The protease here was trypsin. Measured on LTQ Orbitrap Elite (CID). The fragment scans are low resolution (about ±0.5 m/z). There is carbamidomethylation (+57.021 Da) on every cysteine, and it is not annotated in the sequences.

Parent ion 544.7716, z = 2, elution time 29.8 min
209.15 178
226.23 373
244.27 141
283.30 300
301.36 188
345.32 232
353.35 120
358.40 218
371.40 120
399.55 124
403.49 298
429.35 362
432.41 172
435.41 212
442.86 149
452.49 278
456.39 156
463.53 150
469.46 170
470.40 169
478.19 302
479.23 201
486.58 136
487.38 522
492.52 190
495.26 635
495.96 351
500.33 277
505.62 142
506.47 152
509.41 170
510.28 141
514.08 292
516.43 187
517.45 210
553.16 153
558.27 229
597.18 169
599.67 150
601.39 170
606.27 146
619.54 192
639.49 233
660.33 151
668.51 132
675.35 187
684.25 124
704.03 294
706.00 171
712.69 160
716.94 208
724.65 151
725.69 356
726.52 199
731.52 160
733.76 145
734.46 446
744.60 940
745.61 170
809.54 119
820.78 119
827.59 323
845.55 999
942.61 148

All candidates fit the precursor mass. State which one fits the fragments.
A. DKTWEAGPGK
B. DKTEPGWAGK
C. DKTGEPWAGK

DKTWEAGPGK (A).

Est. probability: 99%
Annotated peaks: {"b2-H2O": 226.23, "b2": 244.27, "y3-H2O": 283.30, "y3": 301.36, "b3": 345.32, "y4": 358.40, "y5": 429.35, "y9++": 487.38, "y6": 558.27, "b5": 660.33, "b6": 731.52, "y7": 744.60, "y7 isotope": 745.61, "y8": 845.55, "b9": 942.61}